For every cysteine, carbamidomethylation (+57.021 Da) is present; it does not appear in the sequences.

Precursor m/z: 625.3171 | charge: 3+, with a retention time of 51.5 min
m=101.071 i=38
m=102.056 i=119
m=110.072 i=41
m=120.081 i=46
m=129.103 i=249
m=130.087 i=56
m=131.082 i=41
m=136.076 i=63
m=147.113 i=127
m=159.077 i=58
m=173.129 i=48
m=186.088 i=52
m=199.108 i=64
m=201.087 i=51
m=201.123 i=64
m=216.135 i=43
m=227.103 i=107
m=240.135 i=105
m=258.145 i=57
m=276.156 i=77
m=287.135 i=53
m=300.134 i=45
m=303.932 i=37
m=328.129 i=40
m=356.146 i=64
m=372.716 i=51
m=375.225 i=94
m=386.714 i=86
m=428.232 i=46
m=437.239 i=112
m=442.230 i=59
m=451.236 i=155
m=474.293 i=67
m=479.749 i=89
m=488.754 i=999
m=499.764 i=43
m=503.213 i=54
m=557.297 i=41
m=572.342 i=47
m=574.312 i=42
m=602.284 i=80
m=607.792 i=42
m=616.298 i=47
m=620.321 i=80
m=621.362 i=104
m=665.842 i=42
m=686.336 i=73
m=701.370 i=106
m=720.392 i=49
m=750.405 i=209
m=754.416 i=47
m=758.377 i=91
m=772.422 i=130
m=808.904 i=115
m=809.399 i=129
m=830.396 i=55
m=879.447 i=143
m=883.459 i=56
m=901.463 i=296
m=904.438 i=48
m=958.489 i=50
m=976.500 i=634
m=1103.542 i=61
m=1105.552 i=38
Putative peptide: GTVTGQVQGPEEKVDAMK [90%]
Precursor error: +2.3 ppm
Share of listed intensity explained: 21%
Precursor neutral mass: 1872.929 Da
Residues whose order the peaks leave open: G1-T2, G5-Q6, G9-M17
Peak annotations:
immonium Q 101.071
immonium E 102.056
y1-H2O 129.103
y1-NH3 130.087
a2 131.082
y1 147.113
b2 159.077
b3-H2O 240.135
b3 258.145
y11-NH3²⁺ 607.792
y11²⁺ 616.298
y12²⁺ 665.842
y14²⁺ 758.377
y15²⁺ 808.904
y15²⁺ iso1 809.399
y10 1103.542

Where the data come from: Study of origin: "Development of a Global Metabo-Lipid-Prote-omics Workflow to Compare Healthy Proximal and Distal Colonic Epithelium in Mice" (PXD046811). Species of origin: Mus musculus. Digestion enzyme: trypsin. For these measurements the instrument was Q Exactive HF-X and fragmentation was done by HCD.